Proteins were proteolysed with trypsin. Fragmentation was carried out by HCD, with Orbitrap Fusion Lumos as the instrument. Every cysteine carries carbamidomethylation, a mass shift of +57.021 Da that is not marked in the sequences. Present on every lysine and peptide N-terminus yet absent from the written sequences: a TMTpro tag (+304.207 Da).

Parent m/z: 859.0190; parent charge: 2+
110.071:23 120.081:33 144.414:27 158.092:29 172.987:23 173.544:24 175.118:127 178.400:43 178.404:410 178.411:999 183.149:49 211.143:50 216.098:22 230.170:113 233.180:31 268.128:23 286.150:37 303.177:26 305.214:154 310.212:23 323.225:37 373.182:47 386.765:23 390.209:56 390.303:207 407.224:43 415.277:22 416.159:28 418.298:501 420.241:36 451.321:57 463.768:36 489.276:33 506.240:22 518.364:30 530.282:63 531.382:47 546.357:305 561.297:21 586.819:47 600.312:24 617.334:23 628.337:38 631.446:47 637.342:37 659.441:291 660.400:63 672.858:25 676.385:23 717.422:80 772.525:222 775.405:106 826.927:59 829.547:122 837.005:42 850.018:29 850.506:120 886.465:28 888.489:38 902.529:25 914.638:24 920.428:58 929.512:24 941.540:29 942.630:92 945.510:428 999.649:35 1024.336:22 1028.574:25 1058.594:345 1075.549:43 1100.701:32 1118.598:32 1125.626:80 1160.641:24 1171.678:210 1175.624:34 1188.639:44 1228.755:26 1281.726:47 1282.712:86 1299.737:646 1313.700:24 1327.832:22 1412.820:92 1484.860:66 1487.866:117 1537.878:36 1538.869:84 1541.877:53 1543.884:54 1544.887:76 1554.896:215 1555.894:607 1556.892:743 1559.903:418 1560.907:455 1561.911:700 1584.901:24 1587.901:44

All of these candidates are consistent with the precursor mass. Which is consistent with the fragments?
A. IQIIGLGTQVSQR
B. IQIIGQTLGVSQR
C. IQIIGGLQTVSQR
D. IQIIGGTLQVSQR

A fits best. Per candidate, the matched b and y ions number 21 for A, 16 for B, 17 for C and 18 for D.

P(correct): 0.99
Fragment matches: 158.092 y1-NH3+; 175.118 y1+; 286.150 y2-NH3+; 303.177 y2+; 305.214 tag ion; 373.182 y3-NH3+; 390.209 y3+; 390.303 a1+; 418.298 b1+; 489.276 y4+; 518.364 a2+; 546.357 b2+; 600.312 y5-NH3+; 617.334 y5+; 631.446 a3+; 659.441 b3+; 772.525 b4+; 775.405 y7+; 829.547 b5+; 850.018 parent-H2O++; 850.506 parent-NH3++; 888.489 y8+; 914.638 a6+; 942.630 b6+; 945.510 y9+; 999.649 b7+; 1058.594 y10+; 1100.701 b8+; 1171.678 y11+; 1228.755 b9+; 1281.726 y12-H2O+; 1282.712 y12-NH3+; 1299.737 y12+; 1327.832 b10+